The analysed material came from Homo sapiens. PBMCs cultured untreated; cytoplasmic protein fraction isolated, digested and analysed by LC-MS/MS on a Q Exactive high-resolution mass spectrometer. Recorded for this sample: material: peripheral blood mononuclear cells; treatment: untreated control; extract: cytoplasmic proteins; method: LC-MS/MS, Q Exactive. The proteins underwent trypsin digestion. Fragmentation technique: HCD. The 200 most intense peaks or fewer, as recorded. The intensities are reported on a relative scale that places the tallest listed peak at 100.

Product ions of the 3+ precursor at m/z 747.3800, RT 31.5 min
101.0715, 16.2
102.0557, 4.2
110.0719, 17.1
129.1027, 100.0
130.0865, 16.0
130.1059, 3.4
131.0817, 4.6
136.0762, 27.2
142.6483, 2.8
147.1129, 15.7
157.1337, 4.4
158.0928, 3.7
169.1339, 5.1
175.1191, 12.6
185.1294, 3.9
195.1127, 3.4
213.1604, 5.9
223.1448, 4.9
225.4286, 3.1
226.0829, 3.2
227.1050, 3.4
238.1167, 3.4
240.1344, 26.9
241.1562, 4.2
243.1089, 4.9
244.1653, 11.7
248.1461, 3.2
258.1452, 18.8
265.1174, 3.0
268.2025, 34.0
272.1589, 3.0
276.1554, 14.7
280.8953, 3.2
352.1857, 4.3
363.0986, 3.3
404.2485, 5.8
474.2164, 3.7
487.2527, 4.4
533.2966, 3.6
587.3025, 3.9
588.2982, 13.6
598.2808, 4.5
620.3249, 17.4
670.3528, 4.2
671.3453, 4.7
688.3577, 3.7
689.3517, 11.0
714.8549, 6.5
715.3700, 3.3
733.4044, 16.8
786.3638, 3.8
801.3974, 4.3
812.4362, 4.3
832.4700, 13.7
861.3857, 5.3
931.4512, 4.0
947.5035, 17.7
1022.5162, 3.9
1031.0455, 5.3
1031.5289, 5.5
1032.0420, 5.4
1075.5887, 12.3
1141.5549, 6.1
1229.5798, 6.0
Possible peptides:
1) [Acetyl]-M[Oxidation]LVEYTQNQKDVLSEKEK	good, 90%
Chemical formula: C96H158N24O35S
Precursor error: +6.2 ppm
Explained intensity: 51%
Bond coverage: 9 of 17
From protein: Regulation of nuclear pre-mRNA domain-containing protein 1B (RPRD1B, Q9NQG5)
Observed mass: 2239.118 Da
Order not fixed by the main ion series: M1-Q9
Fragment matches: 129.1027 = y1-H2O; 136.0762 = imm(Y); 258.1452 = y2-H2O; 947.5035 = y8; 620.3249 = y5; 733.4044 = y6; 101.0715 = imm(Q); 130.0865 = y1-NH3; 147.1129 = y1; 276.1554 = y2; 832.4700 = y7; 1075.5887 = y9; 404.2485 = y3; 102.0557 = imm(E); 474.2164 = internal SEKE; 533.2966 = y4; 130.1059 = y1-H2O 13C